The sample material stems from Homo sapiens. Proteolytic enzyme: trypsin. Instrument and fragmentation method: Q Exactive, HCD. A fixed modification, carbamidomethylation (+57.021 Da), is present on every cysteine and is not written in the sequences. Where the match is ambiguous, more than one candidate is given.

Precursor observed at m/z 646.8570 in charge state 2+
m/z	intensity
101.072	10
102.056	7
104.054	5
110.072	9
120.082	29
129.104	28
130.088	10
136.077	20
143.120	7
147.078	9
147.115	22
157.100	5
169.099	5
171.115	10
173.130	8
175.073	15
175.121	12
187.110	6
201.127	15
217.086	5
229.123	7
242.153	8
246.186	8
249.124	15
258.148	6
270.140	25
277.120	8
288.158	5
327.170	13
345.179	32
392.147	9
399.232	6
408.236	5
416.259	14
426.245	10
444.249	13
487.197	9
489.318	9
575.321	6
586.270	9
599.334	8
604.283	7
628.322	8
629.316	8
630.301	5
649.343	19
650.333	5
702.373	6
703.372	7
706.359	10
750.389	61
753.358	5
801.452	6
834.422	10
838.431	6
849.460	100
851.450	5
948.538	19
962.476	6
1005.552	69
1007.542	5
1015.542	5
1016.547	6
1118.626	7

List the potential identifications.
#1 SSLGVVTCGSVVK 0.99

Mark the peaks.
y1 147.12, y2 246.19, y5 489.32, y6 649.34, y7 750.39, y8 849.46, y9 948.54, y10 1005.55, y11 1118.63, b2 175.07, b3 288.16, b4 345.18, b5 444.25, y1-H2O 129.10, y1-NH3 130.09, b4-H2O 327.17, b5-H2O 426.25, a2 147.08, internal-LG-CO 143.12, internal-GV 157.10, internal-SV-H2O 169.10, internal-LG 171.12, internal-SL-CO 173.13, internal-SV 187.11, internal-SL 201.13, internal-SLG 258.15

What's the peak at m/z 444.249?
You are looking at b5 at m/z 444.249, which corresponds to the first 5 residues (SSLGV), charge 1+.

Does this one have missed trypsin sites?
None were missed.

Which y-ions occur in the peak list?
y1, y2, y5, y6, y7, y8, y9, y10 and y11.